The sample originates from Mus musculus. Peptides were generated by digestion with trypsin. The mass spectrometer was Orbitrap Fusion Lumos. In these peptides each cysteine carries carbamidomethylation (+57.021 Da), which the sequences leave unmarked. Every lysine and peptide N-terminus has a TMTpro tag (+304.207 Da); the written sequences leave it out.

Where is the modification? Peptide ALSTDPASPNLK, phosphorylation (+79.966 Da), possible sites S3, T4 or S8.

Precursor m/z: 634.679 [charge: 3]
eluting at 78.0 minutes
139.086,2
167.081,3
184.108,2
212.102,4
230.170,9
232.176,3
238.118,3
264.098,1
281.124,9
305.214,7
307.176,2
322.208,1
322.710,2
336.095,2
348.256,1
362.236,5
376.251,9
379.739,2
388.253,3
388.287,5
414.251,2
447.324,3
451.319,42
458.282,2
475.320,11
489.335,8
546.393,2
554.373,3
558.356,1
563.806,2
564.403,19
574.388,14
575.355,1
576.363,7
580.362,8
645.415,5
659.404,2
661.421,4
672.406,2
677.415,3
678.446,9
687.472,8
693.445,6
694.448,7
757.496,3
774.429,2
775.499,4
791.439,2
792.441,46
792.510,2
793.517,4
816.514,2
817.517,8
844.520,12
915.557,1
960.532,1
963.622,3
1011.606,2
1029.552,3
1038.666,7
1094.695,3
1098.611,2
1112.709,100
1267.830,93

Placement on S8 fits b4 at 677.415, b5 at 792.441 and b7 at 960.532; placement on T4 does not. ion(s): b3 at 576.363, b4 at 677.415 and b5 at 792.441 | fits: S8 | does not fit: S3. The modified residue is S8: ALSTDPAS(ph)PNLK.

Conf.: very strong, 99%
Assigned peaks:
cleaved tag 305.21
int PAS(ph) 336.10
a1 348.26
b1 376.25
y4-NH3 2+ 379.74
y4 2+ 388.25
y1 451.32
y6-H3PO4 2+ 458.28
b2 489.34
y2-H2O 546.39
b3-H2O 558.36
y2 564.40
b3 576.36
b4-H2O 659.40
y3-NH3 661.42
b4 677.42
y3 678.45
b5-H2O 774.43
y4 775.50
b5 792.44
y5-H3PO4 844.52
y6-H3PO4 915.56
b7 960.53
b8-H3PO4 1029.55